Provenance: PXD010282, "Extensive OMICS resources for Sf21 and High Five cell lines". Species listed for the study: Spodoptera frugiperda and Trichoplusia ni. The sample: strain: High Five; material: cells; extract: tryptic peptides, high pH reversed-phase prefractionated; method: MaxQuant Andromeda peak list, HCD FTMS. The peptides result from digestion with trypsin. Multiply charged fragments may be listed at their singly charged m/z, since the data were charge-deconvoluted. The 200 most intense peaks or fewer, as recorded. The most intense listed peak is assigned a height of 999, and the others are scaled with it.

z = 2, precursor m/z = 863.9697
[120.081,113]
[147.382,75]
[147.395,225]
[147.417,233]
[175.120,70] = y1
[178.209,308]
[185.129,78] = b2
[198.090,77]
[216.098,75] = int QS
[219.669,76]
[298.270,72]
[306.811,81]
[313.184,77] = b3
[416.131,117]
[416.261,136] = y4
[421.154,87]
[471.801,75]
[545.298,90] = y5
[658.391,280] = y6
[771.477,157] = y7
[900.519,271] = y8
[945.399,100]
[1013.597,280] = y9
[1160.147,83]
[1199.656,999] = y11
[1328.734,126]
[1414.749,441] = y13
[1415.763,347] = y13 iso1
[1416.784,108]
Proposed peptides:
#1 LAQSQGEIEIIEGALR, probability 0.99
Elemental formula: C74H127N21O26 | Mass error: -0.7 ppm | Share of listed intensity explained: 63% | Cleavages seen: 10 of 15 | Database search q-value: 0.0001 | Order taken from the database: L1-A2, S4-Q5, G6-E7, G13-L15